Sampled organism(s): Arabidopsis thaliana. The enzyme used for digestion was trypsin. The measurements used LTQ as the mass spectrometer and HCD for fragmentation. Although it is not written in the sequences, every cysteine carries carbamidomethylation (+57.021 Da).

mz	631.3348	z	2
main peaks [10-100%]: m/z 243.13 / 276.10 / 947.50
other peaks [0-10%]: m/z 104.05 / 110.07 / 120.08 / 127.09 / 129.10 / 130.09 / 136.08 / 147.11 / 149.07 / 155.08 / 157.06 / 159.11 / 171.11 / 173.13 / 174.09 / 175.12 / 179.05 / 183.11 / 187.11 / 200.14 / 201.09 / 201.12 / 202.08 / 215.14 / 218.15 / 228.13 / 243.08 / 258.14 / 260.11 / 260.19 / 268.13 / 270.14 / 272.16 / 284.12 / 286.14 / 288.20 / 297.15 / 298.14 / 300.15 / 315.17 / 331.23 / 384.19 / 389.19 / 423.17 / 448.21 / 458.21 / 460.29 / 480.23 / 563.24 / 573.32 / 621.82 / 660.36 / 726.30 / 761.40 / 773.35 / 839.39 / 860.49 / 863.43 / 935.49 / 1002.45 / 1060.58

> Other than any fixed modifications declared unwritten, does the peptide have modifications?
No modification to report.

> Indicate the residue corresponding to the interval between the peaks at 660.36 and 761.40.
gap=101.04; residue=threonine (T); residue mass=101.05

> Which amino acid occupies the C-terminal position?
The residue is lysine (K).

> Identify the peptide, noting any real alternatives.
{"NSLSVTSPESIK": "firm, 99%"}

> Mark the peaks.
y(1)-18 at 129.10; y(1)-17 at 130.09; y(1) at 147.11; a(2) at 174.09; b(2) at 202.08; y(2) at 260.19; internal-TSP-18 at 268.13; internal-TSP at 286.14; b(3)-18 at 297.15; b(3)-17 at 298.14; b(3) at 315.17; b(4)-18 at 384.19; y(5) at 573.32; y(6) at 660.36; y(7) at 761.40; y(9) at 947.50; y(10) at 1060.58